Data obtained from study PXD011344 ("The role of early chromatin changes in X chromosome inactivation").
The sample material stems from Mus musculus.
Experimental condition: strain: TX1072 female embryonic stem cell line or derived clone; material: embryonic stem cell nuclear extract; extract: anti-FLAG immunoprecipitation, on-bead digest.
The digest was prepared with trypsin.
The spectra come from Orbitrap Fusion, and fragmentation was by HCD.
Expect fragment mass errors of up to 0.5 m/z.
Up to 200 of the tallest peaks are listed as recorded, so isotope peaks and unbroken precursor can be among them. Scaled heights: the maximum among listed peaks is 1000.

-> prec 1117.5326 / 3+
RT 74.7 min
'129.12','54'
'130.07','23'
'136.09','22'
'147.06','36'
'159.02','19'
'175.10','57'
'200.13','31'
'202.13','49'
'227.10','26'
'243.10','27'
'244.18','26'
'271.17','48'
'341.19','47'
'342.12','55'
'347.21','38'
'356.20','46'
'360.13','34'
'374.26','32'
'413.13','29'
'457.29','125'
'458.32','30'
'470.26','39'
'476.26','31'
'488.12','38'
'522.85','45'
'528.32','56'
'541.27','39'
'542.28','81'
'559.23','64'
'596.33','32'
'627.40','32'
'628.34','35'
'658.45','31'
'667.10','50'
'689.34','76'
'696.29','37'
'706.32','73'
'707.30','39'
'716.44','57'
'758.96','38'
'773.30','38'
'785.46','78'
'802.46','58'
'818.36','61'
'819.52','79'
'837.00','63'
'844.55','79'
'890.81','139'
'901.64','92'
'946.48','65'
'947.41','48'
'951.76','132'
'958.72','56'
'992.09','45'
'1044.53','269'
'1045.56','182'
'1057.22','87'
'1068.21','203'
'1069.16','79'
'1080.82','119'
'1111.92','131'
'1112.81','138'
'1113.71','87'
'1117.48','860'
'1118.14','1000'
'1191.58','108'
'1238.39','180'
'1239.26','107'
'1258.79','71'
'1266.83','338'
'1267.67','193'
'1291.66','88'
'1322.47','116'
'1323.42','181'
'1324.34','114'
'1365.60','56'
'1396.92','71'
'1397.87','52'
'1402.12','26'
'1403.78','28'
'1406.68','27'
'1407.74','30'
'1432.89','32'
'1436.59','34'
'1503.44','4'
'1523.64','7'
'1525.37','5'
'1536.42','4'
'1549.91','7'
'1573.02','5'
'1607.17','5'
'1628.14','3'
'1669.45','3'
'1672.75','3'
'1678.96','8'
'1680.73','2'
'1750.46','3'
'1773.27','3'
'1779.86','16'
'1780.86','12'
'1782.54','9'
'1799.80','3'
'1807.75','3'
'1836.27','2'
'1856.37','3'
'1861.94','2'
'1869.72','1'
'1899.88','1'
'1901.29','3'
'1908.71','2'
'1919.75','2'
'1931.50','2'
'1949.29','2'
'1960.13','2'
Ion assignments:
m/z 129.12: a1
m/z 175.10: y1
m/z 347.21: y3
m/z 413.13: b3
m/z 476.26: y4
m/z 522.85: y9(2+)
m/z 542.28: b4
m/z 596.33: y10(2+)
m/z 667.10: b10(2+)
m/z 689.34: b5
m/z 706.32: y6
m/z 707.30: y6 iso1
m/z 716.44: b11(2+)
m/z 773.30: b12(2+)
m/z 818.36: b6
m/z 819.52: y7
m/z 837.00: b13(2+)
m/z 901.64: b14(2+)
m/z 946.48: b7
m/z 1044.53: y9
m/z 1045.56: y9 iso1
m/z 1080.82: b17(2+)
m/z 1111.92: precursor-18(3+)
m/z 1191.58: y10
m/z 1266.83: b20(2+)
m/z 1322.47: y11
m/z 1323.42: b21(2+)
m/z 1403.78: a11
m/z 1436.59: y12
m/z 1549.91: y13
m/z 1672.75: b13
m/z 1678.96: y14
Top hit: RQQEFEQKEEVLQELNMFPQLDDEATR
Posterior probability: 99%
Theoretical neutral mass: 3349.5885 Da | Bond coverage: 19 of 26 | Source protein: Guanine nucleotide-binding protein-like 3-like protein (Gnl3l, Q6PGG6) | Organism: Mus musculus | Residues the ladder does not order: R1-Q3, K8-E10, P19-Q20, A25-T26